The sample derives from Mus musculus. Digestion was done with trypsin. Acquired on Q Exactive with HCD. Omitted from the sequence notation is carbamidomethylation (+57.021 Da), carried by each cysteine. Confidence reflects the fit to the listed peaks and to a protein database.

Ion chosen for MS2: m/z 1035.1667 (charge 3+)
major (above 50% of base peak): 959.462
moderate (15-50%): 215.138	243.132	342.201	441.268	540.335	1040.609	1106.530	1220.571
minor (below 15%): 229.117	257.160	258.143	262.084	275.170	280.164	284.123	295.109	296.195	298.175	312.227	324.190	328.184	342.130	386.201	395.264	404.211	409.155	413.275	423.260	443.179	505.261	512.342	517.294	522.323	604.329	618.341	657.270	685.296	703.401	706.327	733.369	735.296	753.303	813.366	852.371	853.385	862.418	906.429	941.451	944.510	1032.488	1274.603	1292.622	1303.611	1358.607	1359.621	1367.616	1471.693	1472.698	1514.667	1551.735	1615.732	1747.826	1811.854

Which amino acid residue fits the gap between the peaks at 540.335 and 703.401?
A residue mass of 163.063, that of tyrosine (Y), matches the observed gap of 163.066.

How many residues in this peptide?
Residue count: 27.

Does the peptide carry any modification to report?
Yes, this peptide has oxidation on M17.

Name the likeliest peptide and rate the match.
1) ELVVVYGTTENSPVTFM(+15.99)NFPEDTLEQK (prob. 99%)

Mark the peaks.
a2 (215.138), b2 (243.132), y2-H2O (257.160), y2-NH3 (258.143), internal M(+15.99)N (262.084), y2 (275.170), internal PVT-H2O (280.164), internal FM(+15.99) (295.109), internal PVT (298.175), internal LVV (312.227), b3-H2O (324.190), internal PED (342.130), b3 (342.201), y3-H2O (386.201), y3 (404.211), a4 (413.275), b4-H2O (423.260), b4 (441.268), a5 (512.342), y4 (517.294), b5-H2O (522.323), b5 (540.335), y5 (618.341), internal PEDTLE (685.296), b6 (703.401), y6 (733.369), y7 (862.418), y15++ (906.429), y8-H2O (941.451), b9-H2O (944.510), y8 (959.462), y9 (1106.530), y10 (1220.571), b12-H2O (1274.603), b12 (1292.622), y11-CH4SO (1303.611), y11 (1367.616), y12 (1514.667), y13 (1615.732), y15 (1811.854)

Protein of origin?
Medium-chain acyl-CoA ligase ACSF2, mitochondrial (Acsf2, Q8VCW8), residues 403 to 429.

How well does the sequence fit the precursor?
Compared with the calculated m/z (1035.1654), the error amounts to +1.3 ppm.